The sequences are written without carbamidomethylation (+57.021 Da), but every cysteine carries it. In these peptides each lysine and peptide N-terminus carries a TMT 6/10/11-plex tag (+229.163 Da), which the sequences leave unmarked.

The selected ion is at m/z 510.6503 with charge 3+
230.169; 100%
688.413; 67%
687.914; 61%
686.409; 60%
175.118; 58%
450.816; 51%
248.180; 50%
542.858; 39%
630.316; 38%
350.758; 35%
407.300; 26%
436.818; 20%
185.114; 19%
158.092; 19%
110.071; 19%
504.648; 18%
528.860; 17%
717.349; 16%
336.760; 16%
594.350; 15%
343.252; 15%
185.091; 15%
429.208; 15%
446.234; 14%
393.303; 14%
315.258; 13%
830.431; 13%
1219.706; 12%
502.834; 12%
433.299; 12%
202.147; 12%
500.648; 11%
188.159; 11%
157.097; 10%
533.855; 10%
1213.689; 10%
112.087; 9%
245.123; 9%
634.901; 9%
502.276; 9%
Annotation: 112.087 immonium R-NH3, 157.097 int(SP-CO), 158.092 y1-NH3, 175.118 y1, 185.091 int(SP), 230.169 tag ion, 245.123 y2-NH3, 315.258 a1, 343.252 b1, 350.758 b2 2+, 407.300 b3 2+, 429.208 y4-NH3, 446.234 y4, 450.816 b4 2+, 504.648 p-H2O 3+, 533.855 b6-H2O 2+, 542.858 b6 2+, 594.350 y9 2+, 630.316 y6, 634.901 b8 2+, 717.349 y7, 830.431 y8
Best hit: LKLSPSPSSR - high
Monoisotopic mass: 1528.9343 Da
Explained intensity: 56%
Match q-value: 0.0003
Order not fixed by the main ion series: P5-S6, P7-S8

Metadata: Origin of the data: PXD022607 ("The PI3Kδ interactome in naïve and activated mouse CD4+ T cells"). The sample originates from Mus musculus. Streptavidin pull-down of p110δ-AviTag or control from lysates; in-gel trypsin digestion; TMT10plex labelling; high-pH reversed-phase fractionation; nLC-MS/MS on Q Exactive Plus with HCD. Conditions of this sample: material: CD4+ T cell blasts; extract: streptavidin affinity purification; mixed: p110δ-AviTag vs control pull-down, unstimulated vs TCR-stimulated. The digestion used trypsin. These are HCD spectra acquired on Q Exactive Plus.